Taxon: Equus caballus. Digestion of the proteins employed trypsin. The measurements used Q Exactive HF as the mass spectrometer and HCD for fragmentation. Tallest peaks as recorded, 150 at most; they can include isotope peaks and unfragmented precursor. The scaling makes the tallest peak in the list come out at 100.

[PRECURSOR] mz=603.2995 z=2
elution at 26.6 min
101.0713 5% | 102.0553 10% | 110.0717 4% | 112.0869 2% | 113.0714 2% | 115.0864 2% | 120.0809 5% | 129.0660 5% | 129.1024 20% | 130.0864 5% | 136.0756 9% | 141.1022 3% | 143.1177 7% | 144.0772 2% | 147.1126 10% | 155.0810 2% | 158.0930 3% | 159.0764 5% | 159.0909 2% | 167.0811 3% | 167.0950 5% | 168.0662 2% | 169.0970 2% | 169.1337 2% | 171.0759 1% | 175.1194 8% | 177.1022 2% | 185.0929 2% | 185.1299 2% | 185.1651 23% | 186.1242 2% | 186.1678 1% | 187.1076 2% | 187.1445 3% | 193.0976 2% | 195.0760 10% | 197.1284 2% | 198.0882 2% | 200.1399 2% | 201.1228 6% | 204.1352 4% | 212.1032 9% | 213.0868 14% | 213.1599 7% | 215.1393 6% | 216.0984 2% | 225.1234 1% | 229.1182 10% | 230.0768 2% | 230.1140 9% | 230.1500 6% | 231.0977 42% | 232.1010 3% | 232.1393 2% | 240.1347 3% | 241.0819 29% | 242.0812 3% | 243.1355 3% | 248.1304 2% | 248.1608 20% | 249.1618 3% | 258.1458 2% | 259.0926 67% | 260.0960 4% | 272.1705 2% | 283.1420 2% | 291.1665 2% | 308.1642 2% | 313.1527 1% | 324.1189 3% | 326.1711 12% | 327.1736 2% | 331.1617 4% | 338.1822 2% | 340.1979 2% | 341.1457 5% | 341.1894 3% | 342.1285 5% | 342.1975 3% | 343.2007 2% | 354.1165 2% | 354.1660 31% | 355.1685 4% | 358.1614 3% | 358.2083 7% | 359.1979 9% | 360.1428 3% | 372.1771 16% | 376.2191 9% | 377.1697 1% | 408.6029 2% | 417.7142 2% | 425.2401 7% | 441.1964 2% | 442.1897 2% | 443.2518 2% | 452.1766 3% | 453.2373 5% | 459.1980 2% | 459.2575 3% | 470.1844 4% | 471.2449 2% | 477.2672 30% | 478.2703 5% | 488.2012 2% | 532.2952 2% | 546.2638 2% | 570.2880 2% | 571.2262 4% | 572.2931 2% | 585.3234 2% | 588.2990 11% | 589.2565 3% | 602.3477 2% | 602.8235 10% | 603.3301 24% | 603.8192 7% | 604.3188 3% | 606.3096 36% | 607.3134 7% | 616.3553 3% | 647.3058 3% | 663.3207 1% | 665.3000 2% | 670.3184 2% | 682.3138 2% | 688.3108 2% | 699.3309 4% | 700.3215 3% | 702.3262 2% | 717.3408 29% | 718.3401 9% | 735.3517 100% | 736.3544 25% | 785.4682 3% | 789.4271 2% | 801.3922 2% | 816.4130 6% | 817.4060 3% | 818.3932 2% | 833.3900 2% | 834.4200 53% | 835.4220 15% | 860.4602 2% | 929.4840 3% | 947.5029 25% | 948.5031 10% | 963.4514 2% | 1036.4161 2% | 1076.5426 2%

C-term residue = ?
K = lysine.

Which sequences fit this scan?
EELVEETQTK
ID confidence: firm, 99%

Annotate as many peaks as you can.
imm Q: 101.07
a1: 102.06
y1-H2O: 129.10
y1-NH3: 130.09
y1: 147.11
internal-LV-CO: 185.17
internal-LV-CO 13C: 186.17
internal-VE-CO: 201.12
internal-TQ-H2O: 212.10
internal-LV: 213.16
internal-EL-CO: 215.14
internal-EL-H2O: 225.12
internal-VE: 229.12
internal-TQ: 230.11
y2-H2O: 230.15
a2: 231.10
a2 13C: 232.10
b2-H2O: 241.08
internal-EL: 243.14
y2: 248.16
y2 13C: 249.16
b2: 259.09
b2 13C: 260.10
internal-TQT-H2O: 313.15
internal-TQT: 331.16
internal-EET-H2O: 342.13
b3-H2O: 354.17
b3-H2O 13C: 355.17
internal-VEE: 358.16
y3-H2O: 358.21
internal-EET: 360.14
b3: 372.18
y3: 376.22
y7²⁺: 417.71
a4: 443.25
b4-H2O: 453.24
y4-H2O: 459.26
b4: 471.24
y4: 477.27
y4 13C: 478.27
internal-EETQ: 488.20
y5-H2O: 588.30
y5: 606.31
y5 13C: 607.31
y6-H2O: 717.34
y6-H2O 13C: 718.34
y6: 735.35
y6 13C: 736.35
y7-H2O: 816.41
y7: 834.42
y7 13C: 835.42
y8: 947.50
y8 13C: 948.50
y9: 1076.54

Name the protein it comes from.
Pseudouridine 5'-phosphatase (PUDP, F6Q1R8), residues 75 to 84.

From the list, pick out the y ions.
y1, y2, y3, y4, y5, y6, y7, y8 and y9.